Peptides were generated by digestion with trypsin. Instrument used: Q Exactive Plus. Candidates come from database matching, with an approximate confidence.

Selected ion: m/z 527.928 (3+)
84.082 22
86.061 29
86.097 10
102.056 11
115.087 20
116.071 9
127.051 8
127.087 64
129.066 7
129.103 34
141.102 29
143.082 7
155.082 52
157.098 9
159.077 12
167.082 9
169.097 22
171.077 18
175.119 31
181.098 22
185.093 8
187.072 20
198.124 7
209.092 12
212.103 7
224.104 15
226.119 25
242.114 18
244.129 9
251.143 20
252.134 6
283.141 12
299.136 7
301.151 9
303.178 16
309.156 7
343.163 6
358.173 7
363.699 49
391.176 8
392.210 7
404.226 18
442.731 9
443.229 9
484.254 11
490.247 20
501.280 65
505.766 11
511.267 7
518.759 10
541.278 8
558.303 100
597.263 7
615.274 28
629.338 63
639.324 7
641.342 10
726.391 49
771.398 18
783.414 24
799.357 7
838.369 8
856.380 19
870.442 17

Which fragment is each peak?
- y1 +R, 175.12
- y3 +GA, 303.18
- y4 +T, 404.23
- y5 +P, 501.28
- y5 2+, 251.14
- y6 +G, 558.30
- y7 +A, 629.34
- y8 +P, 726.39
- y8 2+, 363.70
- y9 +G, 783.41
- y9 2+, 392.21
- y10 +S, 870.44
- y11 2+ +P, 484.25
- b3 +GDK, 301.15
- b4 +G, 358.17
- b7 +EAG, 615.27
- b9 +PS, 799.36
- b10 +G, 856.38
- y6-NH3, 541.28
- b3-H2O, 283.14
- b4-NH3 2+, 171.08
- b7-H2O, 597.26
- b7-H2O 2+, 299.14
- b9-H2O 2+, 391.18
- b10-H2O, 838.37
- int GP-CO, 127.09
- int AG, 129.07
- int PA-CO, 141.10
- int GP, 155.08
- int PS-CO, 157.10
- int TG, 159.08
- int PS-H2O, 167.08
- int PA, 169.10
- int PS, 185.09
- int GE, 187.07
- int GPS-H2O, 224.10
- int AGP, 226.12
- int GPS, 242.11
- int DK, 244.13
- imm. K-NH3, 84.08
- imm. E, 102.06

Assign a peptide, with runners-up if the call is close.
GDKGEAGPSGPAGPTGAR
Confidence: 0.99
Alternatives: n/a

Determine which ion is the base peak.
The peak at m/z 558.303 is y6: the last 6 residues (GPTGAR), charge 1+.

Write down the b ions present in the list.
b3, b4, b7, b9 and b10.